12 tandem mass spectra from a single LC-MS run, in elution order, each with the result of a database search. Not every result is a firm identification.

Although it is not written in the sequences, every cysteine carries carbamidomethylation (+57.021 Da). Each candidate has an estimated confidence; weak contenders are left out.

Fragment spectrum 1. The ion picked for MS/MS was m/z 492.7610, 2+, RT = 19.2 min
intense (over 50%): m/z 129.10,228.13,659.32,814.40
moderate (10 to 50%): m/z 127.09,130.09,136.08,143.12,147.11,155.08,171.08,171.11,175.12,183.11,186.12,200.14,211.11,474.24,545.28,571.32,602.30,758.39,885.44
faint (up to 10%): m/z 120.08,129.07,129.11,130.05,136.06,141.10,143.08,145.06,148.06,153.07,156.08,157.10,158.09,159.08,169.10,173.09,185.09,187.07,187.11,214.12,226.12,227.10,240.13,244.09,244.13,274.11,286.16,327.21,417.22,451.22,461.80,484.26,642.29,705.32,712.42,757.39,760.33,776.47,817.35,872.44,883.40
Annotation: 129.11 imm. R, 143.12 a2, 158.09 y1-NH3, 171.11 b2, 175.12 y1, 200.14 a3, 228.13 b3, 244.09 GGE internal, 286.16 y5 2+, 571.32 y5, 757.39 y7, 814.40 y8, 885.44 y9
Plausible peptides:
1) VAGGEPEVAR - 75%
2) anything else - 25%

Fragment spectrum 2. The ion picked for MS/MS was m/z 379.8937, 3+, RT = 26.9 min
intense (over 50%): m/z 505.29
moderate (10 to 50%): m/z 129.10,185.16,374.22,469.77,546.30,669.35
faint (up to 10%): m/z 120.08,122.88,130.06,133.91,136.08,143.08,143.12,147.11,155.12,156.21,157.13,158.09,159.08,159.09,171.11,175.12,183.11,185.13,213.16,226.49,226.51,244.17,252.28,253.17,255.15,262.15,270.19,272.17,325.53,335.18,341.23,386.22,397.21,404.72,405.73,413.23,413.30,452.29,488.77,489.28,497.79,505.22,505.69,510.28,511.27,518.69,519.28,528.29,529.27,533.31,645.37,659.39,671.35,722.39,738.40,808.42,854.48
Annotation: 157.13 AI-CO internal, 158.09 y1-NH3, 159.09 imm. W, 175.12 y1, 183.11 b2-NH3, 185.13 AI internal, 255.15 y2-NH3, 272.17 y2, 335.18 y5 2+, 341.23 AIR internal, 374.22 p-NH3 3+, 386.22 y3, 404.72 y6-NH3 2+, 413.23 y6 2+, 469.77 y7 2+, 505.29 y8 2+, 669.35 y5, 808.42 y6-NH3
Plausible peptides:
1) KAIRPWNPR - 99%
Molecular formula: C52H84N18O11
Order not fixed by the main ion series: P5-W6

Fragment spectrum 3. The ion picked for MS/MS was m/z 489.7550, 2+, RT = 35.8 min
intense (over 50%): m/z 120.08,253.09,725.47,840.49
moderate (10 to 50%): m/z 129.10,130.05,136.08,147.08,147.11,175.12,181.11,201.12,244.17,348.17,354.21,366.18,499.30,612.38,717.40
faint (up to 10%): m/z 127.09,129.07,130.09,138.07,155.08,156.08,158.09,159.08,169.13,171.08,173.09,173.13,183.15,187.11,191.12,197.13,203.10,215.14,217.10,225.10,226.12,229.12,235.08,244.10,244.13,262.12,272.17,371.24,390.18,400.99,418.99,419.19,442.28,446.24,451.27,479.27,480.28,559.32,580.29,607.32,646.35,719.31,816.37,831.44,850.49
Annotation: 120.08 imm. F, 158.09 y1-NH3, 175.12 y1, 262.12 b2, 446.24 y4, 559.32 y5, 646.35 y6, 717.40 y7, 831.44 y8
Plausible peptides:
1) FNASIEAAR - 90%
Molecular formula: C42H67N13O14
Order not fixed by the main ion series: E6-A8
Likely interfering peptide: HDLLGAPVR/2 at m/z 489.28, with 253.09 b2, 371.24 y3, 442.28 y4, 479.27 b4, 499.30 y5, 607.32 b6, 612.38 y6

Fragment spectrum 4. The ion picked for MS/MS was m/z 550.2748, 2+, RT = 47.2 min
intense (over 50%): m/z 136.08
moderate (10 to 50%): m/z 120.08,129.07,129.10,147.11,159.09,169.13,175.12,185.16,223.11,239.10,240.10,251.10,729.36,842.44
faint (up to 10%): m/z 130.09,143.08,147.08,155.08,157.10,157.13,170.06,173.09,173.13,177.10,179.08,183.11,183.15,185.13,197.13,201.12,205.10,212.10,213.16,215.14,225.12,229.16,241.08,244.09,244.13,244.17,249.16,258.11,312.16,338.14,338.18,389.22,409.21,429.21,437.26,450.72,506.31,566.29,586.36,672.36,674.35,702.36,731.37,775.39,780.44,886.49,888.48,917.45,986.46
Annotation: 136.08 imm. Y, 175.12 y1, 240.10 b2-H2O, 241.08 b2-NH3, 258.11 b2, 338.18 y2, 566.29 y4, 729.36 y5, 842.44 y6
Plausible peptides:
1) EQIYEVYR - 85%
2) anything else - 15%
Molecular formula: C50H74N12O16
Order not fixed by the main ion series: E1-Q2, E5-V6

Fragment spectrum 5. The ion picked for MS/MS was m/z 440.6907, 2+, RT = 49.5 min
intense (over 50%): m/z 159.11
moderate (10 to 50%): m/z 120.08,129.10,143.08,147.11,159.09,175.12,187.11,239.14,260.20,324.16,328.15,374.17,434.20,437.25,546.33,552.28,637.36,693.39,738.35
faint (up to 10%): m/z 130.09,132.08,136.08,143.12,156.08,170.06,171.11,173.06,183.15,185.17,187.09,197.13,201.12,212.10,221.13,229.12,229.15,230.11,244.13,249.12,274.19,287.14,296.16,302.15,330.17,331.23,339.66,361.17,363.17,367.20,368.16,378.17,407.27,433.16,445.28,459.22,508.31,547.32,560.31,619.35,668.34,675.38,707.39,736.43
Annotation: -
Plausible peptides: unassigned

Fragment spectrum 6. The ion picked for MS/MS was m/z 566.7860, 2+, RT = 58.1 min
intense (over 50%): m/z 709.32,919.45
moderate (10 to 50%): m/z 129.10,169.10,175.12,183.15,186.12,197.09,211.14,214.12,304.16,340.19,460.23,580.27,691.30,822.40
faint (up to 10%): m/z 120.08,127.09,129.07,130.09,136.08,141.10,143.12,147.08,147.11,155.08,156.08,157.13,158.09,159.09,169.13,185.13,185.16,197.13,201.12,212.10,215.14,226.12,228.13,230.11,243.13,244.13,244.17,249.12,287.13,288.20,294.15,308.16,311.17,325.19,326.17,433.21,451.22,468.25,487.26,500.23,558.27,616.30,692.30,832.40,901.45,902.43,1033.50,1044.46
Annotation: 120.08 imm. F, 158.09 y1-NH3, 175.12 y1, 183.15 PL-CO internal, 186.12 a2, 197.09 b2-NH3, 211.14 PL internal, 212.10 NP internal, 214.12 b2, 243.13 LE internal, 287.13 y2-NH3, 294.15 b3-NH3, 304.16 y2, 311.17 b3, 325.19 NPL internal, 340.19 PLE internal, 433.21 y3, 451.22 y7-H2O 2+, 460.23 y7 2+, 487.26 PLEF internal, 558.27 p-NH3 2+, 580.27 y4, 616.30 PLEFE internal, 691.30 y5-H2O, 709.32 y5, 822.40 y6, 901.45 y7-H2O, 902.43 y7-NH3, 919.45 y7, 1033.50 y8
Plausible peptides:
1) VNPLEFEER - 99%
Molecular formula: C50H77N13O17
Order not fixed by the main ion series: none

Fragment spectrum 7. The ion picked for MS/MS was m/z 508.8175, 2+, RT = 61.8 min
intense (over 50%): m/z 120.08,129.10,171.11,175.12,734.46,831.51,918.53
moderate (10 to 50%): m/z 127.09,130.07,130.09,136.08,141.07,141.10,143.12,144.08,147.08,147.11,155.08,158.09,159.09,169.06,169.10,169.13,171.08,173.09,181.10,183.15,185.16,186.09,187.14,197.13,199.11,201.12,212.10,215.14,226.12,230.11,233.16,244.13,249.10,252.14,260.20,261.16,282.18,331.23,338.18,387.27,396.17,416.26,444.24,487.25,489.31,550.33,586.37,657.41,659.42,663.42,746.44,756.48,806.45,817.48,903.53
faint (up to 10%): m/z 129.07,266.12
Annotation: 120.08 imm. F, 158.09 y1-NH3, 175.12 y1, 233.16 a2, 261.16 b2, 416.26 y4, 586.37 y6, 657.41 y7, 756.48 y8, 903.53 y9
Plausible peptides:
1) IFVAAVGIAR - 90%
Molecular formula: C48H81N13O11
Order not fixed by the main ion series: A5-V6, G7-A9

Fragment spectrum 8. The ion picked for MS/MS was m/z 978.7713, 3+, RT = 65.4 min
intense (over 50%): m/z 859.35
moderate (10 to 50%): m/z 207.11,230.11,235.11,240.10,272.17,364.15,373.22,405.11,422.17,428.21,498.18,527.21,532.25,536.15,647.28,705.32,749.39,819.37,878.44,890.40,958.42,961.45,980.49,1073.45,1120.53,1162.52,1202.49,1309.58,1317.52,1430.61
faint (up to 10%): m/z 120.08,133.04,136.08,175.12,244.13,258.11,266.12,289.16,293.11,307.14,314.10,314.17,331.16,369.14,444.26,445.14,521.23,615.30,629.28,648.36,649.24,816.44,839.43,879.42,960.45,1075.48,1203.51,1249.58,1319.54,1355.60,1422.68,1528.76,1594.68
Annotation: 120.08 imm. F, 175.12 y1, 230.11 a2, 240.10 b2-H2O, 258.11 b2, 272.17 y2, 369.14 b3-H2O, 373.22 y3, 444.26 y4, 498.18 b4-H2O, 629.28 b5, 749.39 y7, 878.44 y8, 1120.53 y10, 1249.58 y11
Plausible peptides:
1) EQEELIEDEAEQNQENQETGFATPR - 90%
Molecular formula: C120H184N34O52
Order not fixed by the main ion series: E1-Q2, E3-L5, I6-Q14, N16-Q17, T19-F21
Likely interfering peptide: SFEYLDEDVPDDNENR/2 at m/z 978.91, with 235.11 b2, 289.16 y2, 364.15 b3, 527.21 b4, 532.25 y4, 647.28 y5, 859.35 y7, 958.42 y8, 1073.45 y9, 1202.49 y10, 1317.52 y11, 1430.61 y12

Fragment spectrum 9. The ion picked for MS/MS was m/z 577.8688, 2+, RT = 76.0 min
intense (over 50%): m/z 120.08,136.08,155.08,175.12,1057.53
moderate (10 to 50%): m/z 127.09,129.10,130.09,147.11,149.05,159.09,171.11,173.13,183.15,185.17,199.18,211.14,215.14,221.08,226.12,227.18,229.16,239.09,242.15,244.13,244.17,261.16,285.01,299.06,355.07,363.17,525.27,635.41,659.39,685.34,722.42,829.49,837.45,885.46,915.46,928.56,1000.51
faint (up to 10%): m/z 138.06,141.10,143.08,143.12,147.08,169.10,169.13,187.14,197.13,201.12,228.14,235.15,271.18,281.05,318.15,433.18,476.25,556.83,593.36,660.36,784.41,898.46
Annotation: 175.12 y1, 199.18 a2, 227.18 b2, 271.18 y2-NH3, 659.39 y6, 829.49 y8, 928.56 y9
Plausible peptides:
1) LLVGLNTGVLR - 70%
2) anything else - 30%

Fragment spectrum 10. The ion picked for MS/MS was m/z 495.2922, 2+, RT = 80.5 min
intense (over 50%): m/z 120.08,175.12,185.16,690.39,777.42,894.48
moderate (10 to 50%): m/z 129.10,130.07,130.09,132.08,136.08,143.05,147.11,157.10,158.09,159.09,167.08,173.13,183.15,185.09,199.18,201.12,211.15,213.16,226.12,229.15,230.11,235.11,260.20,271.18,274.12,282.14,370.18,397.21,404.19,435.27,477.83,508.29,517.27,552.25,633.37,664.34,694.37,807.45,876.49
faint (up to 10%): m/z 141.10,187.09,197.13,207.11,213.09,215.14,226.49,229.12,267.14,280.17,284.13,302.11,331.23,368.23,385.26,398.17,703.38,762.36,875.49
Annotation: 120.08 imm. F, 158.09 y1-NH3, 175.12 y1, 185.16 a2, 213.16 b2, 267.14 y4-NH3 2+, 271.18 y2-NH3, 435.27 y3, 664.34 y5, 777.42 y6, 876.49 y7
Plausible peptides:
1) IVLNDFLR - 85%
2) anything else - 15%
Molecular formula: C46H76N12O12
Order not fixed by the main ion series: N4-D5, F6-L7

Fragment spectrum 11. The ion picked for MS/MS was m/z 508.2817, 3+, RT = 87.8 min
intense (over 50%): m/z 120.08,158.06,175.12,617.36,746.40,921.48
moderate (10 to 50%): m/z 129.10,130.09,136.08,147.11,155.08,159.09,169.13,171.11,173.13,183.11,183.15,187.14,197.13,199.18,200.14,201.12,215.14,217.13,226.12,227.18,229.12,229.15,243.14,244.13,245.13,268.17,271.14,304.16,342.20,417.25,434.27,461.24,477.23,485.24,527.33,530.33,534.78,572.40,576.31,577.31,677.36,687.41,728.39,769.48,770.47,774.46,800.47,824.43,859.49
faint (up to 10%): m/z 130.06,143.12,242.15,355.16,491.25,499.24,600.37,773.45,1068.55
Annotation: 120.08 imm. F, 175.12 y1, 199.18 a2, 227.18 b2, 342.20 b3, 461.24 y8 2+, 534.78 y9 2+, 576.31 y5, 677.36 y6, 824.43 y7, 921.48 y8, 1068.55 y9
Plausible peptides:
1) ILDIFPFTSEGKR - 99%
Molecular formula: C71H111N17O20
Order not fixed by the main ion series: S9-K12

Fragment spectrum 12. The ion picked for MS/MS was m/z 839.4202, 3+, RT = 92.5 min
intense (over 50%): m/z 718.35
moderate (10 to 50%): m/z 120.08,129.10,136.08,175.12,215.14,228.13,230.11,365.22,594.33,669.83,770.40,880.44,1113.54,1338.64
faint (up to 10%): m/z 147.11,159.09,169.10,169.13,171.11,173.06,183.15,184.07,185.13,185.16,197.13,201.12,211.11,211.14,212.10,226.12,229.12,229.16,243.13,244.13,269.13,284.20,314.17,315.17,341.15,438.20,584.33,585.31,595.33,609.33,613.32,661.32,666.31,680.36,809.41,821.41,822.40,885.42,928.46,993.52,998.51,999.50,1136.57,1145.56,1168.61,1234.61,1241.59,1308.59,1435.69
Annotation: 120.08 imm. F, 129.10 y1-H2O, 136.08 imm. Y, 147.11 y1, 211.11 b2-NH3, 228.13 b2, 314.17 LAE internal, 365.22 y3, 680.36 y6, 809.41 y7, 880.44 y8, 993.52 y9
Plausible peptides:
1) VQYNDRPLSAESYLAESLDAFK - 90%
Molecular formula: C112H170N28O38
Order not fixed by the main ion series: V1-Q2, Y3-Y13, S17-D19, A20-F21

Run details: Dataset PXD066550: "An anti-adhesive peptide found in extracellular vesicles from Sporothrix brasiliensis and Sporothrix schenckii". The sample derives from Sporothrix sp. Extracellular vesicles were isolated from two sporotrichosis agents, Sporothrix brasiliensis and Sporothrix schenckii, grown on solid medium, and their protein cargo was characterised by label-free proteomics to find shared and species-specific components. Three biological replicates per species were run, mostly in technical duplicate. Peptides were generated by digestion with trypsin. Fragmentation was carried out by HCD, with Orbitrap Exploris 480 as the instrument.